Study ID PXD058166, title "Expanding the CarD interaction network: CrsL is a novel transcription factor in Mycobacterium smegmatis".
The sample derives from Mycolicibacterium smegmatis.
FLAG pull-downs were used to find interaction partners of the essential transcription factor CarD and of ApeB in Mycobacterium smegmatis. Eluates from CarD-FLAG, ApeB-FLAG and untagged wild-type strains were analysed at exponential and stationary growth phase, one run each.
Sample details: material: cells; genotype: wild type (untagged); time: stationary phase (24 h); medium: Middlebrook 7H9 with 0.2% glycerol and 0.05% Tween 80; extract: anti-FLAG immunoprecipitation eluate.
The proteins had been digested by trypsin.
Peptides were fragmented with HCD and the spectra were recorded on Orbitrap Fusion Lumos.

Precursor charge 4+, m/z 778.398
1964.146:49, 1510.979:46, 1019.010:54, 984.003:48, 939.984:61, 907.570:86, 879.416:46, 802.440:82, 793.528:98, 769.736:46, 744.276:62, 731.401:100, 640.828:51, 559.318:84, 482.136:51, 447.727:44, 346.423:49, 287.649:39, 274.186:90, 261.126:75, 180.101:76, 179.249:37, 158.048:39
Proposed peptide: LM(+15.99)LVDVDADALKAHADTLGEDVATAVADVR (confidence 60%)
Precursor neutral mass: 3109.563 Da
Interpreted peaks: 261.126 (b2), 274.186 (y2), 559.318 (y5), 731.401 (y7), 802.440 (y8)